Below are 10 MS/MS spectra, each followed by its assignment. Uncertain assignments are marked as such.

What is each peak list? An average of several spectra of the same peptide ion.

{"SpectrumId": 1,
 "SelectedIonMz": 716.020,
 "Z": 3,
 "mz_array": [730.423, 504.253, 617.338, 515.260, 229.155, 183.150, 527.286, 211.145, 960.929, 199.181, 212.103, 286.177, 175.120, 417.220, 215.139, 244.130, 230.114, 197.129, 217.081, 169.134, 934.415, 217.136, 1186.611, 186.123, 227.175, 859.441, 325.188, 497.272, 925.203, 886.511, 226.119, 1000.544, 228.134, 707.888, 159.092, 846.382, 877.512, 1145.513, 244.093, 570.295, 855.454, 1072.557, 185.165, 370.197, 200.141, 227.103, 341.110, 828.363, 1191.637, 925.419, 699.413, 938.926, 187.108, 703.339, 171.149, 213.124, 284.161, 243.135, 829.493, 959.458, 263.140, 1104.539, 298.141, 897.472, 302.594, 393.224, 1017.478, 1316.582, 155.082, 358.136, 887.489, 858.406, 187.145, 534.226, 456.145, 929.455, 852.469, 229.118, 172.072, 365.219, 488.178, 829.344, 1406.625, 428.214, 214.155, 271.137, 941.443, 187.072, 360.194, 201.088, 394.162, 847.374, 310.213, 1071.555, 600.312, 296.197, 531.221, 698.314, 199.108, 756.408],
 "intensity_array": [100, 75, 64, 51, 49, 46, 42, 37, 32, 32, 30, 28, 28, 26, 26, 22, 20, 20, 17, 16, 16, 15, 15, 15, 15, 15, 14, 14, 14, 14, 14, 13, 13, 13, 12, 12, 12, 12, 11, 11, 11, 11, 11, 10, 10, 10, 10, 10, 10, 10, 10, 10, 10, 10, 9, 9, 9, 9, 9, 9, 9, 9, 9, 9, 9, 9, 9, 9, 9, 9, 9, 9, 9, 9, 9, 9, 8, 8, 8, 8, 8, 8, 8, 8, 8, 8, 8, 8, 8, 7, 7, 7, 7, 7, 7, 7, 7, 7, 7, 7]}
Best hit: MDN[Deamidated]GLDTVIGENGVLLSGGQR
P(correct): 60%
Next best: MDNGLDTVIGEN[Deamidated]GVLLSGGQR (40%)
The fragments leave the site open.
Peaks accounted for, taking the likeliest candidate:
175.120	y1
360.194	y3
417.220	y4
504.253	y5
617.338	y6
730.423	y7
829.493	y8
886.511	y9
1000.544	y10
1186.611	y12
1017.478	b10
600.312	y6-NH3
855.454	y17-H2O++
829.344	b8-H2O
271.137	internal NGV
358.136	internal GENG

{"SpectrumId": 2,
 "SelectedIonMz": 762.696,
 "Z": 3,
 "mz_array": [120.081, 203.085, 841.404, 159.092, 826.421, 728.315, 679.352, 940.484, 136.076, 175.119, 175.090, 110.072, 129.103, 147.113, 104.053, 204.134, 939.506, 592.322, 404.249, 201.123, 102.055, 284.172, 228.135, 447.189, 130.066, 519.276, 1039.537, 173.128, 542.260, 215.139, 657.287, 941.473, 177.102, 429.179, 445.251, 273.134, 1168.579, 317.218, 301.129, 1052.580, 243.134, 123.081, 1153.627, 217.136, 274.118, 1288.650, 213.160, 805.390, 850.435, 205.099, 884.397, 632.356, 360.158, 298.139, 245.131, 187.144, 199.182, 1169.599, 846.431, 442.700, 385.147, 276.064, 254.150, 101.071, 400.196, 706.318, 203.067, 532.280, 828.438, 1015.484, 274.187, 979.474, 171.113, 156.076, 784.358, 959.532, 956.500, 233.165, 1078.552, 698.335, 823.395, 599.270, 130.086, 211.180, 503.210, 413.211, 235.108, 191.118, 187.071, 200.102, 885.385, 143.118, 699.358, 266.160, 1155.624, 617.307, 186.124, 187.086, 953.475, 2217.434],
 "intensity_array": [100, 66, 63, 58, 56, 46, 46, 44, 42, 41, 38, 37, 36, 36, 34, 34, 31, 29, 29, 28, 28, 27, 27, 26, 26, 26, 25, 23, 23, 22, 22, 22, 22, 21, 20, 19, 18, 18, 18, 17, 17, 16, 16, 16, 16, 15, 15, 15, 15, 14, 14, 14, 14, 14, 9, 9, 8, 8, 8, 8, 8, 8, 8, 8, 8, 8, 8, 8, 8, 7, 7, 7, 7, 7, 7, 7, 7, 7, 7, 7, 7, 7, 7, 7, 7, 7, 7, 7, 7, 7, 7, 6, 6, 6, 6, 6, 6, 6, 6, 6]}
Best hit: MAIN[Deamidated]WVESWEVVLADEEHK
P(correct): 99%
Mods: deamidation on N4
Chemical formula: C103H152N24O33S
Calculated monoisotopic mass: 2285.0674 Da
Residues the ladder does not order: M1-A2, I3-W9
Peaks accounted for:
147.113	y1
284.172	y2
413.211	y3
542.260	y4
657.287	y5
728.315	y6
841.404	y7
940.484	y8
1039.537	y9
1168.579	y10
203.085	b2
129.103	y1-H2O
130.086	y1-NH3
266.160	y2-H2O
823.395	y7-H2O
599.270	b5-H2O
698.335	b6-H2O
175.090	a2
102.055	Imm-E
104.053	Imm-M
110.072	Imm-H
159.092	Imm-W
941.473	y8 iso1
1169.599	y10 iso1

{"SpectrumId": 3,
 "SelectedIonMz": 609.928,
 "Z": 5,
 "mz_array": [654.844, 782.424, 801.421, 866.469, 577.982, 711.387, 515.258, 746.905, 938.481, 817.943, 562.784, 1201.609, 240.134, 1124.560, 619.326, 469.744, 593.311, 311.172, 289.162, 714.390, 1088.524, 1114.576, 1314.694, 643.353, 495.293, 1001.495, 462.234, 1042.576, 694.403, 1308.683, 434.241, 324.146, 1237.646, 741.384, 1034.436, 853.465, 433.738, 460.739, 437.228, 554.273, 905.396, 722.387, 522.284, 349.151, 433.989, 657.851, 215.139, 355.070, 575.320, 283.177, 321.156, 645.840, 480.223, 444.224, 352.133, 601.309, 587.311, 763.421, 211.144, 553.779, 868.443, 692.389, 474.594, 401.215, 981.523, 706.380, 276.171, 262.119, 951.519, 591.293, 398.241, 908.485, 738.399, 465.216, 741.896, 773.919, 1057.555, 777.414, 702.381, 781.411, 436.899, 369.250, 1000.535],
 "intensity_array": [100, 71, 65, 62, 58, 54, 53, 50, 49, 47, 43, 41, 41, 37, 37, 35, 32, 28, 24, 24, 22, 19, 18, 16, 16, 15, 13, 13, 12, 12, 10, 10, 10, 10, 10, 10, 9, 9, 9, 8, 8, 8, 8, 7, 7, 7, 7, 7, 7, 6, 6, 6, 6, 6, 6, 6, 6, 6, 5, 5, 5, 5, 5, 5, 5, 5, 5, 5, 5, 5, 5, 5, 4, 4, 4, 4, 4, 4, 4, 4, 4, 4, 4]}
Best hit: LSGGFLFKMYGLPAAAIAIWHSAKPENR
P(correct): 99%
Mods: none
Chemical formula: C143H217N37O35S
Calculated monoisotopic mass: 3044.6059 Da
Residues the ladder does not order: S2-F5, K8-M9, P25-E26, N27-R28
Peaks accounted for:
289.162	y2
515.258	y4
643.353	y5
714.390	y6
801.421	y7
401.215	y7++
938.481	y8
469.744	y8++
1124.560	y9
562.784	y9++
1237.646	y10
619.326	y10++
1308.683	y11
654.844	y11++
436.899	y11+++
711.387	y12++
474.594	y12+++
746.905	y13++
782.424	y14++
817.943	y15++
866.469	y16++
577.982	y16+++
951.519	y18++
587.311	y27^5
462.234	b5
575.320	b6
722.387	b7
981.523	b9
1201.609	b11
601.309	b11++
1314.694	b12
657.851	b12++
706.380	b13++
741.896	b14++
777.414	b15++
460.739	y8-H2O++
553.779	y9-H2O++
554.273	y9-NH3++
645.840	y11-H2O++
702.381	y12-H2O++
738.399	y13-NH3++
240.134	b3-H2O
444.224	b5-H2O
434.241	a5
694.403	a7
211.144	internal LP
262.119	internal GGF
276.171	internal FK
311.172	internal PAAA
324.146	internal WH
349.151	internal SGGF
352.133	internal MYG
369.250	internal AIAI
437.228	internal IWH
465.216	internal MYGL
480.223	internal KMYG
495.293	internal PAAAIA

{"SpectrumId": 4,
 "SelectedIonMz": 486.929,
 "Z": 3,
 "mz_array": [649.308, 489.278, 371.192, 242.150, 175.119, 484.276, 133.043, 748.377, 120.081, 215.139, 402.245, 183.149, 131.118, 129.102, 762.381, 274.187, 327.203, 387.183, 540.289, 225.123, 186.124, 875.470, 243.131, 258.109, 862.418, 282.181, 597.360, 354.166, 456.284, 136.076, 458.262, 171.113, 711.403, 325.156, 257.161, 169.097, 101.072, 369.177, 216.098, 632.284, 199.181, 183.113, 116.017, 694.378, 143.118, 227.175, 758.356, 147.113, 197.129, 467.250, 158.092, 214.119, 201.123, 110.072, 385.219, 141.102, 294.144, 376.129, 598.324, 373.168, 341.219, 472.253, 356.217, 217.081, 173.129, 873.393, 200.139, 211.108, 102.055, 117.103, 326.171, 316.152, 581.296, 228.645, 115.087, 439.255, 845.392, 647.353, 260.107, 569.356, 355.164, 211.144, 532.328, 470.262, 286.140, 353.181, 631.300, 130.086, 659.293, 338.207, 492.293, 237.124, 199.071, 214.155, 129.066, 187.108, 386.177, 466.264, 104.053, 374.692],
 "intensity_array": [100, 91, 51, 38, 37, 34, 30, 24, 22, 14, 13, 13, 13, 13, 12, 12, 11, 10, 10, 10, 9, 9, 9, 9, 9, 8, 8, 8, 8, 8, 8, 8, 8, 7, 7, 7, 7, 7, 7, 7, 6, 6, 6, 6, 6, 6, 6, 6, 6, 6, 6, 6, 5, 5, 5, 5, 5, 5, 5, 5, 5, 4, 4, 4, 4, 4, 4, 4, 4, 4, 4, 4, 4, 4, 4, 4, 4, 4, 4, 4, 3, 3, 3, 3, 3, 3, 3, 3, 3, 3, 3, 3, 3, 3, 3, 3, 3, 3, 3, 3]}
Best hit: LQEILNVC[Carbamidomethyl]SQVR
P(correct): 99%
Mods: carbamidomethylation on C8
Chemical formula: C61H107N19O20S
Calculated monoisotopic mass: 1457.7660 Da
Residues the ladder does not order: L1-Q2
Peaks accounted for:
175.119	y1
274.187	y2
402.245	y3
489.278	y4
649.308	y5
325.156	y5++
748.377	y6
374.692	y6++
862.418	y7
242.150	b2
371.192	b3
484.276	b4
597.360	b5
711.403	b6
158.092	y1-NH3
257.161	y2-NH3
385.219	y3-NH3
472.253	y4-NH3
631.300	y5-H2O
632.284	y5-NH3
316.152	y5-H2O++
845.392	y7-NH3
225.123	b2-NH3
353.181	b3-H2O
354.166	b3-NH3
466.264	b4-H2O
467.250	b4-NH3
694.378	b6-NH3
214.155	a2
456.284	a4
186.124	internal NV-CO
199.181	internal IL-CO
214.119	internal NV
215.139	internal EI-CO
216.098	internal SQ
227.175	internal IL
243.131	internal EI
258.109	internal QE
260.107	internal VC[Carbamidomethyl]
327.203	internal LNV
338.207	internal EIL-H2O
341.219	internal ILN
356.217	internal EIL
376.129	internal C[Carbamidomethyl]SQ
470.262	internal EILN
101.072	Imm-Q
102.055	Imm-E
133.043	Imm-C(cam)
355.164	b3-NH3 iso1

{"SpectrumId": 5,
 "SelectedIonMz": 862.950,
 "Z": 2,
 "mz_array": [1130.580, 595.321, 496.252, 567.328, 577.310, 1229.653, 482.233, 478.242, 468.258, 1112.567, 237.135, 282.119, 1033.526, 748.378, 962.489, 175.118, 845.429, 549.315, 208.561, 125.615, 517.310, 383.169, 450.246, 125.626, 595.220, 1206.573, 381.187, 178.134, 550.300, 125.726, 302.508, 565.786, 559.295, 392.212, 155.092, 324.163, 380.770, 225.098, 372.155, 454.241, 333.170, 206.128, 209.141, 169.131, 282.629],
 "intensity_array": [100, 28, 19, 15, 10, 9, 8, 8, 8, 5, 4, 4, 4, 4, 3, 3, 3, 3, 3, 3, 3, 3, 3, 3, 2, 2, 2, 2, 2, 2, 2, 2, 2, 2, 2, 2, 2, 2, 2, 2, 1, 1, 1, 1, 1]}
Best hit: LTGSHVPAGTGTEAASLR
P(correct): 90%
Mods: none
Chemical formula: C72H121N23O26
Calculated monoisotopic mass: 1723.8853 Da
Residues the ladder does not order: L1-H5, G9-E13, A14-L17
Peaks accounted for:
175.118	y1
517.310	y5
962.489	y10
1033.526	y11
1130.580	y12
1229.653	y13
496.252	b5
595.321	b6
1112.567	y12-H2O
478.242	b5-H2O
577.310	b6-H2O
468.258	a5
567.328	a6
209.141	internal HV-CO
225.098	internal SH
237.135	internal HV
282.119	internal GSH
324.163	internal SHV
381.187	internal GSHV
383.169	internal TGSH

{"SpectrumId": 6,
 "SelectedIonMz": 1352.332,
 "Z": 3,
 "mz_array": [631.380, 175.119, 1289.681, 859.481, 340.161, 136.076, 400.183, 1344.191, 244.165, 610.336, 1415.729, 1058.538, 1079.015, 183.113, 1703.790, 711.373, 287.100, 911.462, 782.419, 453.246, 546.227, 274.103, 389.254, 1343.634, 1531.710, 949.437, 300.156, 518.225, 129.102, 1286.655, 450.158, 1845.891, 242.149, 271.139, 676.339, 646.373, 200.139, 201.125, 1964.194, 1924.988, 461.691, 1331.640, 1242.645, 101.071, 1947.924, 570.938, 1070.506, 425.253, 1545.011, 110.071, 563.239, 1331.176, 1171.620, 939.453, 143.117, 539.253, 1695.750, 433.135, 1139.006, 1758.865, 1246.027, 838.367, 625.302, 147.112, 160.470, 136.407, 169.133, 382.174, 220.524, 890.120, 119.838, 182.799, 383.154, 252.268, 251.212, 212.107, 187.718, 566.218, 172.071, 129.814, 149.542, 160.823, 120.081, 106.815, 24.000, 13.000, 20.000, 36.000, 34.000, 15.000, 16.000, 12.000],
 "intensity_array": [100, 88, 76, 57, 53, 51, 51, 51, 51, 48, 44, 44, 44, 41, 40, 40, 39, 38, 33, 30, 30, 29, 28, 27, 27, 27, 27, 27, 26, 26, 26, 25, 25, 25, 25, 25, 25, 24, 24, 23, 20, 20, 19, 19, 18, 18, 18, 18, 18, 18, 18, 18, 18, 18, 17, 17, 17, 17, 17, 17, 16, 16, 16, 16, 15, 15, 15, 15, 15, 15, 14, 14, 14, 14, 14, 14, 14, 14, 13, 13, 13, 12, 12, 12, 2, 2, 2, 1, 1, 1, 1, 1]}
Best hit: LNGDYISDALAAQVGGIGIAPGANIGDEC[Carbamidomethyl]ALFEATHGTAPK
P(correct): 90%
Mods: carbamidomethylation on C29
Chemical formula: C176H276N48O60S
Calculated monoisotopic mass: 4053.9742 Da
Residues the ladder does not order: L1-D4, S7-A9, L10-I25, G26-D27, E28-C29, H36-A39
Peaks accounted for:
147.112	y1
244.165	y2
610.336	y6
711.373	y7
782.419	y8
911.462	y9
1058.538	y10
1171.620	y11
1242.645	y12
1531.710	y14
1703.790	y16
400.183	b4
563.239	b5
676.339	b6
949.437	b9
129.102	y1-H2O
382.174	b4-H2O
383.154	b4-NH3
546.227	b5-NH3
200.139	a2
242.149	internal GIA
271.139	internal AAQ
274.103	internal SDA
287.100	internal NGD
300.156	internal DAL
340.161	internal PGAN
450.158	internal NGDY
453.246	internal PGANI
101.071	Imm-Q
110.071	Imm-H
120.081	Imm-F
136.076	Imm-Y

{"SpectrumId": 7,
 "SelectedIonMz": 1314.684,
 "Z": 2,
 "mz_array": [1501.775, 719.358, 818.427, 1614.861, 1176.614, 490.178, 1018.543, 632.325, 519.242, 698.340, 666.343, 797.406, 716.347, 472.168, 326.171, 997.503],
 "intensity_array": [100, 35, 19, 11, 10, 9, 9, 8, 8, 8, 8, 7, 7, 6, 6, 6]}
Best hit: LLTGTDDVQAIPVESASIVSLQDEK
P(correct): 90%
Mods: none
Chemical formula: C113H190N28O43
Calculated monoisotopic mass: 2627.3542 Da
Residues the ladder does not order: L1-D7, V8-A10, P12-E14, S15-A16, S17-I18, Q22-K25
Peaks accounted for:
519.242	y4
632.325	y5
719.358	y6
818.427	y7
1018.543	y9
1176.614	y11
1501.775	y14
1614.861	y15
716.347	b7
698.340	b7-H2O
797.406	b8-H2O
326.171	internal PVE

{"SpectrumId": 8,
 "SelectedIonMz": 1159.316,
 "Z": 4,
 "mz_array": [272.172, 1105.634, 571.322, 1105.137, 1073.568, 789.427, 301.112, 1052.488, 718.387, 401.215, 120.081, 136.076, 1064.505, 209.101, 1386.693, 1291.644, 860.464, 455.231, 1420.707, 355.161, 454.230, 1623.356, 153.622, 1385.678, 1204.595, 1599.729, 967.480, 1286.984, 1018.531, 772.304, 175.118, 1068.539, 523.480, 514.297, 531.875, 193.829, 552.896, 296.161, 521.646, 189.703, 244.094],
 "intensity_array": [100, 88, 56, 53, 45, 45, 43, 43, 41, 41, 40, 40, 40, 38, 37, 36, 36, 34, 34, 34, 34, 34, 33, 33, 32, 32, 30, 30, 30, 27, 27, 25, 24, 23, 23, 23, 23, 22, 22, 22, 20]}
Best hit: MLLPEQVYVYGDC[Carbamidomethyl]AINPDPTAEQLAEIAIQSADSAAAFGIEPR
P(correct): 90%
Mods: carbamidomethylation on C13
Chemical formula: C204H317N51O68S2
Calculated monoisotopic mass: 4633.2356 Da
Residues the ladder does not order: M1-V9, Y10-S31, A32-D33, S34-A35
Peaks accounted for:
175.118	y1
272.172	y2
401.215	y3
514.297	y4
571.322	y5
718.387	y6
789.427	y7
860.464	y8
1018.531	y10
1204.595	y12
1073.568	b9
355.161	internal PEQ
454.230	internal PEQV
120.081	Imm-F
136.076	Imm-Y

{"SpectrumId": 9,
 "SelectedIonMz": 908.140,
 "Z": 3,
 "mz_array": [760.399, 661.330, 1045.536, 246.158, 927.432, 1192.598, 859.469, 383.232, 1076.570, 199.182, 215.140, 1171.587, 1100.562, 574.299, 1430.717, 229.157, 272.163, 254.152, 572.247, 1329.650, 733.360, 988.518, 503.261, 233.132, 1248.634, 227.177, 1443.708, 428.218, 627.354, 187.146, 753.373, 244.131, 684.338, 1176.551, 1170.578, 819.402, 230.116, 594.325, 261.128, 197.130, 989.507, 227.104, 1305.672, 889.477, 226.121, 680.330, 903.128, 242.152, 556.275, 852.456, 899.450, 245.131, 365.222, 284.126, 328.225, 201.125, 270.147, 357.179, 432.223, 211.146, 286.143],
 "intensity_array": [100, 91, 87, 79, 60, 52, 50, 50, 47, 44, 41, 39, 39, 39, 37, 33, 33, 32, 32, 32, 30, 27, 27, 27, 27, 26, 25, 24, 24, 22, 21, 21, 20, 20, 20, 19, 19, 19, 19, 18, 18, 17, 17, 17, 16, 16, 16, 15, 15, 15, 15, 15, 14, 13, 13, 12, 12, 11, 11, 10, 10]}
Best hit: LLPATSAQQKYDTLFGEVVSAAADAR
P(correct): 90%
Mods: none
Chemical formula: C120H192N32O40
Calculated monoisotopic mass: 2721.3974 Da
Residues the ladder does not order: P3-L14, A23-D24, A25-R26
Peaks accounted for:
246.158	y2
432.223	y4
503.261	y5
574.299	y6
661.330	y7
760.399	y8
859.469	y9
988.518	y10
1045.536	y11
1192.598	y12
1248.634	y24++
227.177	b2
199.182	a2
230.116	internal SAA
270.147	internal PAT
286.143	internal GEV
357.179	internal PATS
383.232	internal LPAT
428.218	internal PATSA
556.275	internal PATSAQ
989.507	y10 iso1

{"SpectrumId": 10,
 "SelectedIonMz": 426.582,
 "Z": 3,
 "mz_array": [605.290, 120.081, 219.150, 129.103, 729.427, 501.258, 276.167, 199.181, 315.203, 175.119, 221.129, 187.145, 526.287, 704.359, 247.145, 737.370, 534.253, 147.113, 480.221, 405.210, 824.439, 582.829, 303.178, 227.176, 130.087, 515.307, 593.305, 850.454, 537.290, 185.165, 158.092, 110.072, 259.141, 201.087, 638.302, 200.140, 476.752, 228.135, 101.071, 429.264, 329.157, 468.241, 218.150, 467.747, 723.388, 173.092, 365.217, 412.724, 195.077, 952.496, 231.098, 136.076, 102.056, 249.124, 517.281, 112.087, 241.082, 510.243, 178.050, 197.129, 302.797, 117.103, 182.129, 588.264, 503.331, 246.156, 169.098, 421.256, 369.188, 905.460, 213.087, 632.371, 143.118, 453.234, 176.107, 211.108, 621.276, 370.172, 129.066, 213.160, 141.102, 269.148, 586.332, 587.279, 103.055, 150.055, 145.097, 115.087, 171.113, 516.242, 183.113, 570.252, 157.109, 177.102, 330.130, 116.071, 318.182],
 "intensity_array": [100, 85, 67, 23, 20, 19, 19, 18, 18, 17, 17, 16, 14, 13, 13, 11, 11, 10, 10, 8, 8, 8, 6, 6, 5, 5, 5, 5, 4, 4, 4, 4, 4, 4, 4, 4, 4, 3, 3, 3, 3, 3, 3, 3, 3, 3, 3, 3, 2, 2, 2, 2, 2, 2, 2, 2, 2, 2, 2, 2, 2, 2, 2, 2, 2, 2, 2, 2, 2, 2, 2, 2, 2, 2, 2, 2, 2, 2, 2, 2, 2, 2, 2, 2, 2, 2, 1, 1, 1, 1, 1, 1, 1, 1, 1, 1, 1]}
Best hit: LLVQTHRDPAK
P(correct): 99%
Mods: none
Chemical formula: C56H96N18O16
Calculated monoisotopic mass: 1276.7252 Da
Residues the ladder does not order: R7-D8
Peaks accounted for:
147.113	y1
218.150	y2
315.203	y3
586.332	y5
723.388	y6
824.439	y7
412.724	y7++
952.496	y8
476.752	y8++
526.287	y9++
582.829	y10++
227.176	b2
129.103	y1-H2O
130.087	y1-NH3
200.140	y2-H2O
467.747	y8-H2O++
468.241	y8-NH3++
517.281	y9-H2O++
199.181	a2
101.071	Imm-Q
110.072	Imm-H
112.087	Imm-R-NH3

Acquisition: Taxonomy: Escherichia coli. Fragmentation mode: HCD.